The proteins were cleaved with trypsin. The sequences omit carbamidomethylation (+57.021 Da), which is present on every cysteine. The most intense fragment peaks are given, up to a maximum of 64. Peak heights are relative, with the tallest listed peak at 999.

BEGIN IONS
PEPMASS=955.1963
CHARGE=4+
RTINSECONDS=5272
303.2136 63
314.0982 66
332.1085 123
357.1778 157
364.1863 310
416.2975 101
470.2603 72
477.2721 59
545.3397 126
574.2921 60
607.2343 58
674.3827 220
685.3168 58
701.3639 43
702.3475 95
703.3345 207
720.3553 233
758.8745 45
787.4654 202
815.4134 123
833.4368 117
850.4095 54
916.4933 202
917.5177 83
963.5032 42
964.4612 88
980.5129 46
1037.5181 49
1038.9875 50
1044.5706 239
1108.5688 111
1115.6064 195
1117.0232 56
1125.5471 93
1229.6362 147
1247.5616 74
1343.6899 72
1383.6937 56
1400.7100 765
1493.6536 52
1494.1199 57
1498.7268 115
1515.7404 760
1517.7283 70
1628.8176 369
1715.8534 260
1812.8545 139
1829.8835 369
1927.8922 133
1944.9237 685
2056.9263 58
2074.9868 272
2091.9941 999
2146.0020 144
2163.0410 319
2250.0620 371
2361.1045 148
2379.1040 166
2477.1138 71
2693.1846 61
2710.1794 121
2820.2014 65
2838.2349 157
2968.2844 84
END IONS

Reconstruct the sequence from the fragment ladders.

The neutral mass calculated from the precursor m/z 955.1963 and charge 4+ is 3816.756 Da.

Take water plus a proton (19.018) as the start and read the y series from the C-terminus:
y2 303.2136: +284.1958 = a gap that could be K + R
y3 416.2975: +113.0839 = L/I
y4 545.3397: +129.0422 = E
y5 674.3827: +129.0430 = E
y6 787.4654: +113.0827 = L/I
y8 1044.5706: +257.1052 = a gap that could be A + W, or E + Q
y9 1115.6064: +71.0358 = A
y10 1229.6362: +114.0298 = N
y11 1343.6899: +114.0537 = N
y12 1400.7100: +57.0201 = G
y13 1515.7404: +115.0304 = D
y14 1628.8176: +113.0772 = L/I
y15 1715.8534: +87.0358 = S
y16 1829.8835: +114.0301 = N
y17 1944.9237: +115.0402 = D
y18 2091.9941: +147.0704 = F
y19 2163.0410: +71.0469 = A
y20 2250.0620: +87.0210 = S
y21 2379.1040: +129.0420 = E
The whole peptide (MH+) lies 1438.66 above the last y ion, matching an unresolved gap

b fragments, read from the N-terminus, starting with one proton (1.007):
b? 364.1863: +363.1790 = an unresolved gap
b? 477.2721: +113.0858 = L/I
b? 720.3553: +243.0832 = a gap that could be D + Q, or E + N, or G + W
b? 833.4368: +113.0815 = L/I
b? 980.5129: +147.0761 = F
b? 1037.5181: +57.0052 = G
b? 1108.5688: +71.0507 = A

Given the precursor mass, the b ion at 1108.5688 and the y ion at 2379.1040 break bonds that are 331.10 apart: an unresolved gap

That gives [gap 363.1790]L[gap 243.0832]LFGA[gap 331.10]ESAFDNSLDGNNA[gap 257.1052]LEEL[gap 284.1958]; these steps do not settle the rest. L is written for L/I.

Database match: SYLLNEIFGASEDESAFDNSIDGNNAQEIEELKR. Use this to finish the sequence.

363.1790: SYL, 363.179 by calculation
243.0832: NE, 243.086 by calculation
331.10: SED, 331.102 by calculation
257.1052: QE, 257.101 by calculation
284.1958: KR, 284.196 by calculation
The whole peptide comes to 3816.760 Da, against 3816.756 measured.

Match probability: 99%
Peak labels:
y18+: 2091.99
y12+: 1400.71
y13+: 1515.74
y17+: 1944.92
y20+: 2250.06
y14+: 1628.82
y16+: 1829.88
y19+: 2163.04
b3+: 364.19
y18-NH3+: 2074.99
y15+: 1715.85
y8+: 1044.57
b6+: 720.36
y5+: 674.38
b6-NH3+: 703.33
y6+: 787.47
y9+: 1115.61
y21+: 2379.10
int(LNE): 357.18
y26+: 2838.23
y21-H2O+: 2361.10
y10+: 1229.64
y19-NH3+: 2146.00
y16-NH3+: 1812.85
y17-NH3+: 1927.89
y4+: 545.34
int(SED): 332.11
y24+: 2710.18
b7+: 833.44
y13-NH3+: 1498.73
b10+: 1108.57
y3+: 416.30
b6-H2O+: 702.35
y20++: 1125.55
y17-NH3++: 964.46
y27-NH3+: 2968.28
y22++: 1247.56
y11+: 1343.69
int(LLNE): 470.26
y22-NH3+: 2477.11
int(SED-H2O): 314.10
y2+: 303.21
y24-NH3+: 2693.18
b5-NH3+: 574.29
b4+: 477.27
y20-NH3++: 1117.02
y12-NH3+: 1383.69
b9+: 1037.52
b8+: 980.51